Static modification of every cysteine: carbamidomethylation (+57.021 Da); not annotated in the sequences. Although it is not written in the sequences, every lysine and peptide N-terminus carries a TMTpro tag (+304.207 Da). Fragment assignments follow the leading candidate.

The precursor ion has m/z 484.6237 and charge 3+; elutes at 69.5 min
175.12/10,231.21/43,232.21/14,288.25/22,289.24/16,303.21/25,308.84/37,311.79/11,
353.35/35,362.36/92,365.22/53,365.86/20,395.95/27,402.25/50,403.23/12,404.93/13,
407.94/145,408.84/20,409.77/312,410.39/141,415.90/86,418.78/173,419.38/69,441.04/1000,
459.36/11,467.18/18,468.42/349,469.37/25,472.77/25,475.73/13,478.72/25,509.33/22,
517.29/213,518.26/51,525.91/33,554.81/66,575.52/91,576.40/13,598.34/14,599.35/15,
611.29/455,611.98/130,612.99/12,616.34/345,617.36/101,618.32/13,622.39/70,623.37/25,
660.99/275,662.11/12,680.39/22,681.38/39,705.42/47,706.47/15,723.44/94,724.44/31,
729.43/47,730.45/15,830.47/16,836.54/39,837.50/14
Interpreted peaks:
* 303.21 = y2
* 402.25 = y3
* 517.29 = y4
* 616.34 = y5
* 308.84 = y5++
* 729.43 = y6
* 365.22 = y6++
* 830.47 = y7
* 415.90 = y7++
* 509.33 = b2
* 622.39 = b3
* 723.44 = b4
* 836.54 = b5
* 418.78 = b5++
* 468.42 = b6++
* 525.91 = b7++
* 575.52 = b8++
* 705.42 = b4-H2O
* 409.77 = b5-H2O++
* 362.36 = b1 or b4++
* 403.23 = y3 isotope
* 518.26 = y4 isotope
* 617.36 = y5 isotope
* 623.37 = b3 isotope
* 706.47 = b4-H2O isotope
* 724.44 = b4 isotope
* 730.45 = y6 isotope
* 837.50 = b5 isotope
Shortlist:
  GFITIVDVQR - confident, 99%
Modifications: only the fixed ones; Molecular formula: C60[13C]7H111N15[15N]2O18; Monoisotopic mass: 1450.8469 Da; Precursor error: +1.7 ppm; Share of listed intensity explained: 47%; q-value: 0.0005; Protein match: Glycerol-3-phosphate dehydrogenase, mitochondrial (GPD2, P43304); Protein positions: 641-650; Protein's organism: Homo sapiens; Order not shown by the fragments: G1-F2, Q9-R10

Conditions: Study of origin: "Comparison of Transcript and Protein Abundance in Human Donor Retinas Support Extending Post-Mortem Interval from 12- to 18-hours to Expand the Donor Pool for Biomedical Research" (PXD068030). In terms of species, the sample is from Homo sapiens. Sample details: material: retina (macular punch inferior to fovea); mixed in multiplex: post-mortem interval 12 h and 18 h, 7 donors; fraction: high pH fraction 30% acetonitrile. The proteins had been digested by trypsin. Instrument and fragmentation method: Orbitrap Eclipse, CID. Expect fragment mass errors of up to 0.5 m/z.